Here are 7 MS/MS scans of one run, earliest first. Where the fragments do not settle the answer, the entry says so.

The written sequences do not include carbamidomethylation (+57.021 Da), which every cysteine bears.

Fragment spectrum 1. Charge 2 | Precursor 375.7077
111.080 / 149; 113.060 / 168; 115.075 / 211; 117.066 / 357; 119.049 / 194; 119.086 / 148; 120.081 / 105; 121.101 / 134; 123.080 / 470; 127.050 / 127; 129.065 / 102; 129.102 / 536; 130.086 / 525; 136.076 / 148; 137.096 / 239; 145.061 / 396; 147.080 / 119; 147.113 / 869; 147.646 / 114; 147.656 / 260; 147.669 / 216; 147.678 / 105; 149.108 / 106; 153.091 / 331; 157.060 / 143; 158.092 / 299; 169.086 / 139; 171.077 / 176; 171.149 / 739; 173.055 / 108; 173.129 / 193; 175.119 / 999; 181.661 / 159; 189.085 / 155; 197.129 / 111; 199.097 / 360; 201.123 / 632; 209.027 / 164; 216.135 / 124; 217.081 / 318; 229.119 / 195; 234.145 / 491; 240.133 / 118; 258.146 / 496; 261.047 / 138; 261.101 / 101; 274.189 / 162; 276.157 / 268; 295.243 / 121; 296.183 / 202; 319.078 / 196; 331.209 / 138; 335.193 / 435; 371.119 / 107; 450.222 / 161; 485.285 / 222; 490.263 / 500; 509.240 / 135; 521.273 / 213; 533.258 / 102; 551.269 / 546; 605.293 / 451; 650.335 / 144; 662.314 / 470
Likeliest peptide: VVTDTSK via the M+1 peak
Assignment confidence: 99%
Could also be: nothing close
Peak labels: {"147.113": "y_1", "171.149": "a_2", "551.269": "y_5", "129.102": "y_1-H2O", "130.086": "y_1-NH3", "234.145": "y_2", "335.193": "y_3", "450.222": "y_4", "650.335": "y_6", "216.135": "y_2-H2O", "533.258": "y_5-H2O"}

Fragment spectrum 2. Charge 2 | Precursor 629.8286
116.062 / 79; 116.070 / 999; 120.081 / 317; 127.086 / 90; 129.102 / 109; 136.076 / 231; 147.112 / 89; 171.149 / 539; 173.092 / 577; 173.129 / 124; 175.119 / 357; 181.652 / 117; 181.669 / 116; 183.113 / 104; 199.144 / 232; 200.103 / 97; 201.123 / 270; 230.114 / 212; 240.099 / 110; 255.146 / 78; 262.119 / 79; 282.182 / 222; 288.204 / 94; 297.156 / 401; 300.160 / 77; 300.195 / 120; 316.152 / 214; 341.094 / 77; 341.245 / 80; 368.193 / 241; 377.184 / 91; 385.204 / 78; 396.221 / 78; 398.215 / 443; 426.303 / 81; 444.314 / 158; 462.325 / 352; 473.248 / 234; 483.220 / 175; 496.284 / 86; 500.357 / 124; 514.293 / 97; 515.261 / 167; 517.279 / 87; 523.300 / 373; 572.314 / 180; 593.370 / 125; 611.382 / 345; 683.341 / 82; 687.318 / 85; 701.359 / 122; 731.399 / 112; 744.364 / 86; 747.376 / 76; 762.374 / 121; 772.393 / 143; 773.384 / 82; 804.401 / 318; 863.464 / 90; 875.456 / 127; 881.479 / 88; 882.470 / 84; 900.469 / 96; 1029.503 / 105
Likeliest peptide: VVTVDPAQAFGGP via the M+1 peak
Assignment confidence: 99%
Could also be: nothing close
Peak labels: {"116.070": "y_1", "173.092": "y_2", "171.149": "a_2", "297.156": "PAQ internal", "120.081": "imm(F)", "368.193": "PAQA internal", "199.144": "b_2", "282.182": "b_3-H2O", "316.152": "TVD internal", "230.114": "y_3", "515.261": "PAQAF internal", "300.195": "b_3", "514.293": "b_5", "377.184": "y_4", "863.464": "b_9-H2O", "881.479": "b_9", "744.364": "y_8", "496.284": "b_5-H2O", "262.119": "FGG internal"}

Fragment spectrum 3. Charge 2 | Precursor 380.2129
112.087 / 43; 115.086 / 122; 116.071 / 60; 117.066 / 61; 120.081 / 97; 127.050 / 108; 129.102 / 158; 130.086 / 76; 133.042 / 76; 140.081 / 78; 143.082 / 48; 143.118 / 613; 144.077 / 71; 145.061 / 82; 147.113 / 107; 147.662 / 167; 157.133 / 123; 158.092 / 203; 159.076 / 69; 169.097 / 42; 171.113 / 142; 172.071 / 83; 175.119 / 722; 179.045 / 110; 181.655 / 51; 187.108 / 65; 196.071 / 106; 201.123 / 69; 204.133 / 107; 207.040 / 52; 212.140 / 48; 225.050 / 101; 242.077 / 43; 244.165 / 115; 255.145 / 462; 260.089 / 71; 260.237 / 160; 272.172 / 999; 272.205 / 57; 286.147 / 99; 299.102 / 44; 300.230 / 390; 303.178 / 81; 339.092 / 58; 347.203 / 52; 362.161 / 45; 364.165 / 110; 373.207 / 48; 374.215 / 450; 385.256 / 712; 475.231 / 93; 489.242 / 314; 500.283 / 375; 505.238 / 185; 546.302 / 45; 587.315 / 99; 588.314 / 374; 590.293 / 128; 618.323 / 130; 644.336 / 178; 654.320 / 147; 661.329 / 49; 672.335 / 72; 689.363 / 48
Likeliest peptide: AVVDAAGR via the M+1 peak
Assignment confidence: 98%
Could also be: nothing close
Peak labels: {"175.119": "y_1", "143.118": "a_2", "374.215": "y_4", "588.314": "y_6", "489.242": "y_5", "158.092": "y_1-NH3", "171.113": "b_2", "286.147": "y_3-NH3", "303.178": "y_3", "112.087": "imm(R-NH3)"}

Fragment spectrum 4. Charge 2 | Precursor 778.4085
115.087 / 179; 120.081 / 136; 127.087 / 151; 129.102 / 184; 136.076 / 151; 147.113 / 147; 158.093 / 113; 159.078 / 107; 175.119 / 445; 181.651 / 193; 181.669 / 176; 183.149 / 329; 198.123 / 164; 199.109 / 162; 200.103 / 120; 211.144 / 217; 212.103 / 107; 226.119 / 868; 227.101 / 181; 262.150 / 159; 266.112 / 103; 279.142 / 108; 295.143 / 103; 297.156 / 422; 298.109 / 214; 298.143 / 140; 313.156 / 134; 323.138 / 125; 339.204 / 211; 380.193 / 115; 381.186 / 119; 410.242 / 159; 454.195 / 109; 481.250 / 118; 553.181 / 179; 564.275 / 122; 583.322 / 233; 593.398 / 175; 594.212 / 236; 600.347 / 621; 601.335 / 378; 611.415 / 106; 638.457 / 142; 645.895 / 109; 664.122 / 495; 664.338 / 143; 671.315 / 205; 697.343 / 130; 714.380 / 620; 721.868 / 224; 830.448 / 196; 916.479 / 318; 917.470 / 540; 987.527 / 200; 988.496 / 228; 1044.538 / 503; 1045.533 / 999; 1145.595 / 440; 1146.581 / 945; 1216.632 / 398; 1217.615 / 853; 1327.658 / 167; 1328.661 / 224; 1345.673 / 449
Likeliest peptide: LPQATGASTQ[+0.9840]PQLSR
Assignment confidence: 85%
Could also be: LPQATGASTQPQ[+0.9840]LSR 10%
Peak labels, assuming the first: {"1045.533": "y_10", "1146.581": "y_11", "226.119": "PQ internal", "1217.615": "y_12", "600.347": "y_5", "917.470": "y_8", "1345.673": "y_13", "175.119": "y_1", "297.156": "PQA internal", "183.149": "a_2", "583.322": "y_5-NH3", "988.496": "y_9", "721.868": "y_14^2+", "1328.661": "y_13-NH3", "211.144": "b_2", "339.204": "b_3", "830.448": "y_7", "227.101": "Q[+0.9840]P internal", "1327.658": "y_13-H2O", "198.123": "PQ-CO internal", "199.109": "Q[+0.9840]P-CO internal", "262.150": "y_2", "410.242": "b_4", "664.338": "y_13-H2O^2+", "200.103": "QA internal", "158.093": "y_1-NH3", "159.078": "TG internal"}

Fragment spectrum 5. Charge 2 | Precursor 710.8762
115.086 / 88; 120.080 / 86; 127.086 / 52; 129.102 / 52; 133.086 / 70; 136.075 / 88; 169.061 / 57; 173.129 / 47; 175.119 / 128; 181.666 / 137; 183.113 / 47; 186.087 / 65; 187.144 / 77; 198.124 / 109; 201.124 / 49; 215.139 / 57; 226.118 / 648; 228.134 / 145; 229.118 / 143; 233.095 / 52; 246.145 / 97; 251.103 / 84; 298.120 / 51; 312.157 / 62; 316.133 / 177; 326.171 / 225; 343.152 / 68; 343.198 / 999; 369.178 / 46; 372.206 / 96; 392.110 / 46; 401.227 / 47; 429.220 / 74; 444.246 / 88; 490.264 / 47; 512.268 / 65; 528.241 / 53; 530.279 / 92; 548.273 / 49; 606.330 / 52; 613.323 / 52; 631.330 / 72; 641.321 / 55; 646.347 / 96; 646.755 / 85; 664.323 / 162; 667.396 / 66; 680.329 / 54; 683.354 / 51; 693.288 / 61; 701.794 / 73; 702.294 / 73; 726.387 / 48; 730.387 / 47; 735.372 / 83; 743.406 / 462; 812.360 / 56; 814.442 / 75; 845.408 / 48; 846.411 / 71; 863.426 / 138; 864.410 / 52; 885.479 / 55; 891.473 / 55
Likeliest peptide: MTTITSLDLTPQV via the M+1 peak
Assignment confidence: 99%
Could also be: nothing close
Peak labels: {"343.198": "y_3", "326.171": "y_3-NH3", "316.133": "b_3-H2O", "228.134": "y_2-H2O", "229.118": "y_2-NH3", "863.426": "b_8", "246.145": "y_2", "444.246": "y_4", "429.220": "b_4-H2O", "846.411": "b_8-H2O M+1", "233.095": "b_2", "548.273": "b_5", "845.408": "b_8-H2O", "730.387": "b_7-H2O"}

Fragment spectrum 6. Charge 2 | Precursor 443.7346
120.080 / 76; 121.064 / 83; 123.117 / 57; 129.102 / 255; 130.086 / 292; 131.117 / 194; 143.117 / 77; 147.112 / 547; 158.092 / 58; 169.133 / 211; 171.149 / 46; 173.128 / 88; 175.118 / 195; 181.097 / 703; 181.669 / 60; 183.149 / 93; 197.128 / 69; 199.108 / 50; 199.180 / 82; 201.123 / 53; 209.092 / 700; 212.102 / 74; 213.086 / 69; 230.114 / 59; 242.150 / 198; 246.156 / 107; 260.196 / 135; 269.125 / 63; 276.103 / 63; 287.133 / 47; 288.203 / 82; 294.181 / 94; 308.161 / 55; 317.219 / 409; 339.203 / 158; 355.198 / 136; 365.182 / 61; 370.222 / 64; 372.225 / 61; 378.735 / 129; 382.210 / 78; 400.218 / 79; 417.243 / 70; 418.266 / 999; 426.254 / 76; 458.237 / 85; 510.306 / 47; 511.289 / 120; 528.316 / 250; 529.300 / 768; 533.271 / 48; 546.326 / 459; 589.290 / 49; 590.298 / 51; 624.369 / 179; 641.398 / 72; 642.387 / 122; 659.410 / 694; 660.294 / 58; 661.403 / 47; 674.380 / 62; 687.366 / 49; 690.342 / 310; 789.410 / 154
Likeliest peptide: PVTGDELR
Assignment confidence: 90%
Could also be: nothing close
Peak labels: {"690.342": "y_6", "169.133": "a_2", "175.118": "y_1", "789.410": "y_7", "355.198": "b_4", "288.203": "y_2", "400.218": "y_3-NH3", "417.243": "y_3", "197.128": "b_2", "158.092": "y_1-NH3", "589.290": "y_5"}

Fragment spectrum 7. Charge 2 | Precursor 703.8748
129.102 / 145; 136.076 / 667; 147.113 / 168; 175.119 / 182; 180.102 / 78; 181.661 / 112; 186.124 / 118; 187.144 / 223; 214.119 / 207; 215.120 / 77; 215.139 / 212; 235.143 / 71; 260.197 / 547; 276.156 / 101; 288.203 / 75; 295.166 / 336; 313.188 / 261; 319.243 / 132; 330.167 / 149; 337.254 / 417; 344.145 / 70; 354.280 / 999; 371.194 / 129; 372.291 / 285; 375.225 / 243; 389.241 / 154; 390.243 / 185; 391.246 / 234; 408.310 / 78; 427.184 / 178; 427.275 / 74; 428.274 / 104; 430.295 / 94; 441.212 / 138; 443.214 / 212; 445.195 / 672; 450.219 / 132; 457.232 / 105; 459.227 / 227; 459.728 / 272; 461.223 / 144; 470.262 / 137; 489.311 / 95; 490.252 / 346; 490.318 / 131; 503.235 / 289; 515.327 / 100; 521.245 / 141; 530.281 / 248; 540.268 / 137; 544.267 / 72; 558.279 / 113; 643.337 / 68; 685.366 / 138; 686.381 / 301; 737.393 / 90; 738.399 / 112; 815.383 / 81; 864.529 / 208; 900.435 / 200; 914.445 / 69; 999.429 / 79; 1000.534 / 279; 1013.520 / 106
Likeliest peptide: VVDGVVSDEIVYL
Assignment confidence: 40%
Could also be: VVDGVVSDELVYL 40%
Peak labels, assuming the first: {"136.076": "imm(Y)", "295.166": "y_2", "900.435": "b_9", "470.262": "b_5", "371.194": "b_4", "1013.520": "b_10", "489.311": "y_4-H2O"}

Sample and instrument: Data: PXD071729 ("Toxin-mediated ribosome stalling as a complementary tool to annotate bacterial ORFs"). This one is from Mycobacterium tuberculosis H37Rv. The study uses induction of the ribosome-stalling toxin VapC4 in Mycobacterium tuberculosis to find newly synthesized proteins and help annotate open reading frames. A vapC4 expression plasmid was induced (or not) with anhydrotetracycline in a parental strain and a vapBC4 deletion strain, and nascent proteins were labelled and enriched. Peptides were produced with trypsin as the protease. Instrument used: Orbitrap Eclipse.